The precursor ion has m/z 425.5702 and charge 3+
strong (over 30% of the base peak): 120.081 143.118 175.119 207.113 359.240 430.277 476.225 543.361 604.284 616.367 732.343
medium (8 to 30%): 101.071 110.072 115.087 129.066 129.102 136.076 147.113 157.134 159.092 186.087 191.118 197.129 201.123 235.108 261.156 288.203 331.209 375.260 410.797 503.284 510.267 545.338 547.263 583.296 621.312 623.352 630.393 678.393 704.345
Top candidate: RGFDAGQIAALR - secure
Monoisotopic mass: 1273.6891 Da; Precursor mass error: -0.3 ppm; From protein: Acyl-[acyl-carrier-protein]--UDP-N-acetylglucosamine O-acyltransferase (lpxA, Q0KA28); Location: 205-216; Precursor neutral mass: 1273.689 Da; Order not fixed by the main ion series: R1-D4
Identified fragments: 101.071 immonium Q, 120.081 immonium F, 129.066 internal AG, 175.119 y1, 186.087 internal GQ, 288.203 y2, 359.240 y3, 430.277 y4, 476.225 b4, 543.361 y5, 547.263 b5, 604.284 b6, 704.345 a7, 732.343 b7

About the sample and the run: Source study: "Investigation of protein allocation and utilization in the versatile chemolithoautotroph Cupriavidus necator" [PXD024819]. Source organism: Cupriavidus necator H16. Sample details: strain: H16 (DSM 428); genome: GCA_000009285.2; material: whole cells; setting: chemostat steady state; medium: minimal medium, ammonium limitation (fructose carbon source); dilution rate: 0.20 per hour. Digestion was done with trypsin. The peptide ions were fragmented by HCD; the mass spectrometer was Q Exactive HF.